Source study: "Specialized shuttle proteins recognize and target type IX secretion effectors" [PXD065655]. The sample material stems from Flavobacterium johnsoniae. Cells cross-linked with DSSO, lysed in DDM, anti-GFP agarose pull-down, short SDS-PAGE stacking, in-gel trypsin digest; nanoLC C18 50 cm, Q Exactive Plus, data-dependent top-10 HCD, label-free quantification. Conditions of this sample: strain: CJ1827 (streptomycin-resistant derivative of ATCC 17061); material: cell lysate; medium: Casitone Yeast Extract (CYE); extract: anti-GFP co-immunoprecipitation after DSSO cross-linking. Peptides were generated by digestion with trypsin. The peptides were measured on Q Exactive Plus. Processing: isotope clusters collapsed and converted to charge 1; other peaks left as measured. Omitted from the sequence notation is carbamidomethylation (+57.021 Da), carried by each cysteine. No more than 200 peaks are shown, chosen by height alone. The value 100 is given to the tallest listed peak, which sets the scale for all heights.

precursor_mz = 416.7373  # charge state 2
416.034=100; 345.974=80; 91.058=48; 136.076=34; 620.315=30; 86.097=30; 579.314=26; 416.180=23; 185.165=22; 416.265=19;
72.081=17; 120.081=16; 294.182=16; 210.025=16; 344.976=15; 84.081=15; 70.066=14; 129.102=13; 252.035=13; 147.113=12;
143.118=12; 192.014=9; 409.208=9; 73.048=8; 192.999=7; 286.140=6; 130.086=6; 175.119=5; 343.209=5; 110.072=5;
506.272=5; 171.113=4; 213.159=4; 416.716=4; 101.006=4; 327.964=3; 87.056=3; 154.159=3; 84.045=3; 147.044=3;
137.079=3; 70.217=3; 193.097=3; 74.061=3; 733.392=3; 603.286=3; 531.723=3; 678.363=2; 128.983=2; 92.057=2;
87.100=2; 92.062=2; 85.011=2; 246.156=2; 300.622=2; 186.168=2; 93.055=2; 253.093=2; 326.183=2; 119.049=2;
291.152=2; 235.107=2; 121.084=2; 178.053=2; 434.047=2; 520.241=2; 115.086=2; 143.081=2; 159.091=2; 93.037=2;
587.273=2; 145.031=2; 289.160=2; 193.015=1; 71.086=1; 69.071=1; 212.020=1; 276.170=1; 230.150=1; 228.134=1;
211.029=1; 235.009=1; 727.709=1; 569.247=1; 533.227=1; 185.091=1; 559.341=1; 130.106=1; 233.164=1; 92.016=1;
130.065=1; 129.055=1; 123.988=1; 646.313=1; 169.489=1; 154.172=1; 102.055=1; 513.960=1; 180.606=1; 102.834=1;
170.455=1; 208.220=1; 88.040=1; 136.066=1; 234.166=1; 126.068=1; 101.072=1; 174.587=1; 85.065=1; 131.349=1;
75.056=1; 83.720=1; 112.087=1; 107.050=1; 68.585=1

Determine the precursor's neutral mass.
831.460 Da, from (m/z − 1.00728) × 2.

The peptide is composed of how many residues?
Length: 7 residues.

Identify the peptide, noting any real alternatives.
1. VINYPAR - firm, 99%

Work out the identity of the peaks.
175.119 is y1 | 246.156 is y2 | 343.209 is y3 | 506.272 is y4 | 620.315 is y5 | 733.392 is y6 | 213.159 is b2 | 326.183 is y3-NH3 | 603.286 is y5-NH3 | 185.165 is a2 | 70.066 is Imm-P | 72.081 is Imm-V | 86.097 is Imm-L/I | 87.056 is Imm-N | 112.087 is Imm-R-NH3 | 136.076 is Imm-Y | 87.100 is Imm-L/I isotope | 137.079 is Imm-Y isotope | 186.168 is a2 isotope